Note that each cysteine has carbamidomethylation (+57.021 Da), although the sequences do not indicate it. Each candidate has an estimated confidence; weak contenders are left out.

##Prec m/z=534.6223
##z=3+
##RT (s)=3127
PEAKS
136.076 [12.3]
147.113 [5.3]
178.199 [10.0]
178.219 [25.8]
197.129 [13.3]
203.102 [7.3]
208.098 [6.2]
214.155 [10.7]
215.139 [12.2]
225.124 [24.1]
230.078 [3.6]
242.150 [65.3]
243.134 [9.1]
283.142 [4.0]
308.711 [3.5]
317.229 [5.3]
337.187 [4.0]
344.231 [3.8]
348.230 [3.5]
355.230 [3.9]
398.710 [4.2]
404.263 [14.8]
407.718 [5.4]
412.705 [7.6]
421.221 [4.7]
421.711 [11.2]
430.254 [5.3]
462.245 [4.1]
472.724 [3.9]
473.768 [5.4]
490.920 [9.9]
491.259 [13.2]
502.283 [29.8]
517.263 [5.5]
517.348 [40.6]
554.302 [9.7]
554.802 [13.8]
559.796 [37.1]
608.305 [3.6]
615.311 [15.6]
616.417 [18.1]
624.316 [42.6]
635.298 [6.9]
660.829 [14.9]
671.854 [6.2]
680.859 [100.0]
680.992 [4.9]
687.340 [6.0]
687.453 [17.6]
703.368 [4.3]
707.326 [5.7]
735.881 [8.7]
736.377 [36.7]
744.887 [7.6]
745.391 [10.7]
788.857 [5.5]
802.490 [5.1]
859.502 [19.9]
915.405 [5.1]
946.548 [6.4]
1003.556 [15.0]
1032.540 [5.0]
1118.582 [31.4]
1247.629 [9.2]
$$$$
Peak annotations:
  147.113 y1 +K
  317.229 y2 +R[Methyl]
  404.263 y3 +S
  517.348 y4 +L
  616.417 y5 +V
  308.711 y5(2+)
  687.453 y6 +A
  344.231 y6(2+)
  859.502 y8 +GD
  430.254 y8(2+)
  473.768 y9(2+) +S
  1003.556 y10 +G
  502.283 y10(2+)
  1118.582 y11 +D
  559.796 y11(2+)
  1247.629 y12 +E
  624.316 y12(2+)
  680.859 y13(2+) +I
  744.887 y14(2+) +Q
  242.150 b2 +IQ
  355.230 b3 +I
  915.405 b9
  615.311 y12-H2O(2+)
  671.854 y13-H2O(2+)
  735.881 y14-H2O(2+)
  736.377 y14-NH3(2+)
  225.124 b2-NH3
  214.155 a2
  215.139 internal-IE-CO
  243.134 internal-IE
  745.391 y14(2+) iso1
Putative peptide: IQIEDGSGDAVLSR[Methyl]K [0.90]
Calculated mass: 1600.8420 Da
Error: +1.9 ppm
Explained intensity: 71%
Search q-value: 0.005
Neutral mass: 1600.845 Da
Residues the ladder does not order: G8-D9

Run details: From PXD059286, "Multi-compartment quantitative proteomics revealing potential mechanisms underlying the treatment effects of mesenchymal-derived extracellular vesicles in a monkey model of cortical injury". The sample analysed here came from Macaca mulatta. Conditions of this sample: material: depleted plasma; health: cortical injury of primary motor cortex; time: 14 days after injury (before second infusion). Enzyme used for proteolysis: trypsin. Instrument = Orbitrap Fusion Lumos; fragmentation = HCD.